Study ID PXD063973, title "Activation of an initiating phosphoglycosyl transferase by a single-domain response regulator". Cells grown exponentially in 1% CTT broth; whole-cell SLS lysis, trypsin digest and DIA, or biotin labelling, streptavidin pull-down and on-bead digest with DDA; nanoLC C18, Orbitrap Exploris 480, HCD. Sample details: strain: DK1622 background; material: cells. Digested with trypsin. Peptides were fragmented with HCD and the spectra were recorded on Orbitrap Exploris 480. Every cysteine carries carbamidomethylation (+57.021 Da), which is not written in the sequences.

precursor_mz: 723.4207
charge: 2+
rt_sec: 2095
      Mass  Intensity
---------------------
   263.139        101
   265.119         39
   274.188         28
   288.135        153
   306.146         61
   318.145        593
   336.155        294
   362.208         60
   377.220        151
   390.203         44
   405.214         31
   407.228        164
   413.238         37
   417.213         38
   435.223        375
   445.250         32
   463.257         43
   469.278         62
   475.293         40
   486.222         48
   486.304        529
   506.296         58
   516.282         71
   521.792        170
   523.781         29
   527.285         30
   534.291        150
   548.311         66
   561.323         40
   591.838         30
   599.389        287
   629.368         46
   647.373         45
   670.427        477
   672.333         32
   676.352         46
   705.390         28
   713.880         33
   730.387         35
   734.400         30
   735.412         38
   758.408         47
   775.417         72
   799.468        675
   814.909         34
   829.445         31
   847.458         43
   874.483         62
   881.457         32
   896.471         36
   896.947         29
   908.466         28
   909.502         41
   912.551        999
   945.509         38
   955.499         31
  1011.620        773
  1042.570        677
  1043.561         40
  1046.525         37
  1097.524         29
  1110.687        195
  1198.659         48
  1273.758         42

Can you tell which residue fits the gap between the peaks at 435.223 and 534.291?
The distance between the peaks is 99.068, which fits the residue mass of valine (V), 99.068.

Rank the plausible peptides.
- ATYVVLEALPLTR (very high, 99%)

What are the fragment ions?
486.304 y4 | 599.389 y5 | 670.427 y6 | 799.468 y7 | 912.551 y8 | 1011.620 y9 | 1110.687 y10 | 1273.758 y11 | 336.155 b3 | 435.223 b4 | 534.291 b5 | 647.373 b6 | 847.458 b8 | 469.278 y4-NH3 | 318.145 b3-H2O | 417.213 b4-H2O | 516.282 b5-H2O | 629.368 b6-H2O | 758.408 b7-H2O | 829.445 b8-H2O | 407.228 a4 | 506.296 a5 | 263.139 int. YV | 265.119 int. TY | 362.208 int. YVV | 413.238 int. VLEA | 463.257 int. TYVV | 475.293 int. YVVL

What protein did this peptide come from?
Non-ribosomal peptide synthase/polyketide synthase (MXAN_4299, Q1D4E9), residues 1009 to 1021.

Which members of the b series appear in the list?
b3, b4, b5, b6 and b8.

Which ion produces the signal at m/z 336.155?
The signal at m/z 336.155 is annotated b3: the first 3 residues (ATY), charge 1+.